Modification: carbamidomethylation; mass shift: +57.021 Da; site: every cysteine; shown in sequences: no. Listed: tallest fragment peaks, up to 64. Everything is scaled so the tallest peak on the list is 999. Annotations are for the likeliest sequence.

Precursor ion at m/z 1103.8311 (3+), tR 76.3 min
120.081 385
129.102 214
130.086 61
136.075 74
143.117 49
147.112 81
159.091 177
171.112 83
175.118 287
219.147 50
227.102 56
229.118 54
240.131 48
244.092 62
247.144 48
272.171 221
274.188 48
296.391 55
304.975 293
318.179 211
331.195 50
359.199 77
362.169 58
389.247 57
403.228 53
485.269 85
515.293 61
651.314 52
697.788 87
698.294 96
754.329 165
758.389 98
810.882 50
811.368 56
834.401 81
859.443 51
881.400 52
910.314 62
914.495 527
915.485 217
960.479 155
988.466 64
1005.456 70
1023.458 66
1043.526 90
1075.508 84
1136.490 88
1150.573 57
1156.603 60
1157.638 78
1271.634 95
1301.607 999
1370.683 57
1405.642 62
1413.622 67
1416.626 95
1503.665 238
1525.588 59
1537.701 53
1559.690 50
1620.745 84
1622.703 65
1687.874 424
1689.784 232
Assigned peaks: 120.08 = b2-H2O++, 159.09 = imm(W), 175.12 = y1, 227.10 = internal PE, 229.12 = internal EV, 240.13 = b2-NH3, 272.17 = y2, 359.20 = y3, 485.27 = b4, 515.29 = y5, 651.31 = y12++, 697.79 = b12++, 698.29 = b12++ iso1, 754.33 = b13++, 758.39 = y7, 810.88 = b14++, 834.40 = b7, 859.44 = y8, 960.48 = y9, 988.47 = b9, 1075.51 = y10, 1301.61 = y12, 1416.63 = y13, 1503.67 = y14, 1559.69 = b28-NH3++, 1620.75 = b14, 1689.78 = y15
Potential peptides:
1. KQEVPHDGPMCDLLWSDPEDTTGWGVSPR (0.99)
Molecular formula: C143H213N39O48S2; Monoisotopic mass: 3308.4867 Da; Error: -4.6 ppm; Cleavages seen: 17 of 28; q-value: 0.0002; Source protein: Serine/threonine-protein phosphatase 4 catalytic subunit (Ppp4c, P97470); Protein's organism: Mus musculus; Neutral mass: 3308.471 Da; Order not fixed by the main ion series: K1-V4, P5-D7, G8-P9, M10-D12, P18-E19, G23-W24, G25-V26

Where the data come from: The biological material was derived from Mus musculus. Recorded for this sample: material: male germ cells; time: round spermatids; fraction: fraction 1. The digest was prepared with trypsin. Note that the data were acquired on Q Exactive HF with HCD fragmentation.